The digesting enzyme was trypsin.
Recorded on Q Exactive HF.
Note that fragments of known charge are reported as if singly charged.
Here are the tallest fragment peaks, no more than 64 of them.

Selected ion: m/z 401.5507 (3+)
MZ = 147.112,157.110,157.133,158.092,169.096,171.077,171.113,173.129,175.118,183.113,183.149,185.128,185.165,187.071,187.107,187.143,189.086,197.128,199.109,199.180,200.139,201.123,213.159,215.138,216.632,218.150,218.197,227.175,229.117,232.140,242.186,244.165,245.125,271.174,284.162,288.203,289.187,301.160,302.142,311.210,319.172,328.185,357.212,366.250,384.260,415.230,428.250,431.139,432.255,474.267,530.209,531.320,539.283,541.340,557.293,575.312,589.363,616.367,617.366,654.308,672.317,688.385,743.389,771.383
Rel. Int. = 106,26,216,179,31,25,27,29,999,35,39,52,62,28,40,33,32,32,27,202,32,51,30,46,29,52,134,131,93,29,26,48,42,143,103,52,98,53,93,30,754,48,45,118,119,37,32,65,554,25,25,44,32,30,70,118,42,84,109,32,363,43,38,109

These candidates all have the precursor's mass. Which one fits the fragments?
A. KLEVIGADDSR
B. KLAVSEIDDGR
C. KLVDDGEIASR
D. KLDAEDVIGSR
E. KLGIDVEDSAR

D
Counting the matched b and y ions gives 2 for A, 3 for B, 3 for C, 11 for D and 2 for E.

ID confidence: near certain, 99%
Peak assignments:
ion	m/z
y1	175.118
y3	319.172
y4	432.255
b6	672.317
y1-NH3	158.092
b7	771.383
y3-NH3	302.142
internal-LD	229.117
b5	557.293
internal-DAED	431.139
internal-VI-CO	185.165
y3-H2O	301.160
internal-LD-CO	201.123
internal-DVI	328.185
b3	357.212
y5	531.320
y2-NH3	245.125
a7	743.389
y4-NH3	415.230
b4	428.250
b6-H2O	654.308
b5-H2O	539.283
internal-VI	213.159
y4²⁺	216.632
internal-DA	187.071
internal-IG	171.113
y1-H2O	157.110
b2	242.186